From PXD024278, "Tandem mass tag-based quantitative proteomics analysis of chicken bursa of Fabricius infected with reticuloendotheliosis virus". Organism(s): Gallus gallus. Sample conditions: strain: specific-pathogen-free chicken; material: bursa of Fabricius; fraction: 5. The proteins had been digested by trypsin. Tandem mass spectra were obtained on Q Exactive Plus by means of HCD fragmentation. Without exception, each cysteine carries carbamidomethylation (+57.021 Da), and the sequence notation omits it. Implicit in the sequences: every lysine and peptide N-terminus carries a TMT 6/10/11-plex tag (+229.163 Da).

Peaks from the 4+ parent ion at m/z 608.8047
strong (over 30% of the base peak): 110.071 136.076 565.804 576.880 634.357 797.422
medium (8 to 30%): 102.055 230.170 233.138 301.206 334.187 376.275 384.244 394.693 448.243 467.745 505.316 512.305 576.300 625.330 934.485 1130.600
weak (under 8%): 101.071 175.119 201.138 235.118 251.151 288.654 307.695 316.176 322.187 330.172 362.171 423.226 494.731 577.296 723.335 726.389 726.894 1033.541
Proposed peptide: AM[+15.9949]QM[+15.9949]EEALHPVHYEEK (99%)
Monoisotopic mass: 2431.1918 Da
Intensity explained: 81%
Cleavages seen: 13 of 15
Neutral mass: 2431.190 Da
Order taken from the database: A7-L8
Peaks accounted for:
ion	m/z
Imm-H	110.071
y3	634.357
y4	797.422
Imm-Y	136.076
y7^2	565.804
y5^2	467.745
b3	576.300
y1	376.275
tag ion	230.170
y2	505.316
y7	1130.600
b2	448.243
y5	934.485
Imm-E	102.055
y8-H2O^2	625.330
internal HPV	334.187
b3-CH4SO	512.305
b1	301.206
b2-CH4SO	384.244
internal HP	235.118
y10^2 13C	726.894
internal LH	251.151
Imm-Q	101.071
b4	723.335
y6	1033.541
internal ALH	322.187
y10^2	726.389
y8^3	423.226